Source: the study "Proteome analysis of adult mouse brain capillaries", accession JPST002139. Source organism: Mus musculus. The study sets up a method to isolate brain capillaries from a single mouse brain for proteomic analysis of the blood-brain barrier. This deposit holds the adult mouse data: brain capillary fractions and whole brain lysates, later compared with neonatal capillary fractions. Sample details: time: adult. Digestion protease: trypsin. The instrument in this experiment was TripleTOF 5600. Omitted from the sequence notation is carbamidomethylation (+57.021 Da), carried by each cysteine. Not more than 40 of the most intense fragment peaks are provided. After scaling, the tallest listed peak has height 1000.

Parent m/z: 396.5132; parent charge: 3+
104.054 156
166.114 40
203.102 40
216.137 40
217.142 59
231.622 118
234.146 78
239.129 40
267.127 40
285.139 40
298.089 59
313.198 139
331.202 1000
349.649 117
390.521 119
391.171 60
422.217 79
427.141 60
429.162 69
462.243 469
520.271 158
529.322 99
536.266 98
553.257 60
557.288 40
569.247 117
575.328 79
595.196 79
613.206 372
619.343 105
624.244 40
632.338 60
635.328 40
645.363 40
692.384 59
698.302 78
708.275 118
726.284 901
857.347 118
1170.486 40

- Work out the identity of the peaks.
  y2 +SK (234.146), y3 +P (331.202), y4 +M (462.243), y4++ (231.622), y5 +L (575.328), y6 +G (632.338), b3 +CHE (427.141), b5 +EG (613.206), b6 +L (726.284), b7++ +M (429.162), y2-H2O (216.137), b5-H2O (595.196), b6-H2O (708.275), immonium M (104.054)

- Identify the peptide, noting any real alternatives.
  CHEEGLMPSK
Est. probability: 0.99

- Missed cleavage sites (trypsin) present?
  No missed sites.

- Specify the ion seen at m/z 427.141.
  m/z 427.141: b3, the first 3 residues (CHE), charge 1+.

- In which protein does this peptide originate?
  Laminin subunit beta-2 (Lamb2, Q61292), residues 750 to 759.